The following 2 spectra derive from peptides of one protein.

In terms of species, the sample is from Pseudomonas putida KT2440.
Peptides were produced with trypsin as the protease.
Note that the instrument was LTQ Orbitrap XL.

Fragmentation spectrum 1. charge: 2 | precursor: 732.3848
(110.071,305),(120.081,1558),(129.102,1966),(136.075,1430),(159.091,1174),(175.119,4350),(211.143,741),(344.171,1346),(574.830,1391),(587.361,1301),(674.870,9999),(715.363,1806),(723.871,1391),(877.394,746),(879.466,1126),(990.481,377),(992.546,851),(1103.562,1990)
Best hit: DAERLYELIWR - secure, 99%
What each peak is: imm Y = 136.075, imm W = 159.091, y1 = 175.119, y2-NH3 = 344.171, y8²⁺ = 574.830, y4 = 587.361, y10²⁺ = 674.870, precursor-NH3²⁺ = 723.871, b7 = 877.394, y6 = 879.466, b8 = 990.481, y7 = 992.546, b9 = 1103.562

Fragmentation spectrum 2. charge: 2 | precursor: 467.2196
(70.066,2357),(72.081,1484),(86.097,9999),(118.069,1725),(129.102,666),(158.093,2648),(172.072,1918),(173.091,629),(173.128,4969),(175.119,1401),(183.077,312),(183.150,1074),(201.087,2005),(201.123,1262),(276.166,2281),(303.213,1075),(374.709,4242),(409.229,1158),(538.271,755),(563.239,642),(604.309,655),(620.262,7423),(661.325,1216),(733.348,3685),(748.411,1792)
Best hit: EAIGGDDTR - probable, 90%
What each peak is: imm L/I = 86.097, y1-NH3 = 158.093, a2 = 173.091, y1 = 175.119, b2-H2O = 183.077, b2 = 201.087, y2 = 276.166, y5 = 563.239, y6 = 620.262, y7 = 733.348

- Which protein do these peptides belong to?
  DNA topoisomerase 1 (topA, Q88KZ9).

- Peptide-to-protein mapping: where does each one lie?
  EAIGGDDTR (131-139), DAERLYELIWR (392-402).

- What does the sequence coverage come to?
  20 of its 869 residues (2%).